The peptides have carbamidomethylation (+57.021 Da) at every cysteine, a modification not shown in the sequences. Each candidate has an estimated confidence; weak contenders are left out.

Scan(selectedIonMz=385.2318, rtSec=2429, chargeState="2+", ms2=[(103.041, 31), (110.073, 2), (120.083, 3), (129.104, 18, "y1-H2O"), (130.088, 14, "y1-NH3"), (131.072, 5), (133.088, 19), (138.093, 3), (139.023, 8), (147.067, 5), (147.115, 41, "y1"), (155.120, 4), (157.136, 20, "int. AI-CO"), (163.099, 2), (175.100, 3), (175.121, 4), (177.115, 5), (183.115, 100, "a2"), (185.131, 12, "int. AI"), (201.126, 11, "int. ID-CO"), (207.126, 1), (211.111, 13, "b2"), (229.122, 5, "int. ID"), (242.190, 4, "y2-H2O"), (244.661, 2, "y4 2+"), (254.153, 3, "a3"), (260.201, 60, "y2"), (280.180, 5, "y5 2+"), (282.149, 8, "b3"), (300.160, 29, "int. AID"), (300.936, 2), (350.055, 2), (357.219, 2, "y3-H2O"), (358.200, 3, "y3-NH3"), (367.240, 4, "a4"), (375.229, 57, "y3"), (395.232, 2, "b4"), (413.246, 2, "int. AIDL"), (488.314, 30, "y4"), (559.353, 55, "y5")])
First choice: (pyro)-QVAIDLK 90%; else (pyro)-QVALDLK 10%
I/L variants: identical fragment masses.
Modifications: cyclisation to pyroglutamate on the N-terminus
Calculated monoisotopic mass: 768.4382 Da
Intensity explained: 83%
Bond coverage: 5 of 6
Measured neutral mass: 768.449 Da
Order not fixed by the main ion series: Q1-V2

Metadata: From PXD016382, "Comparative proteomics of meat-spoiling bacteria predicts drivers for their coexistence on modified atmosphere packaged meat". The sample: material: bacterial cells; medium: meat simulation medium; time: exponential growth phase. Proteins were subjected to digestion with trypsin. Fragment spectra were generated by HCD and measured on Q Exactive HF-X.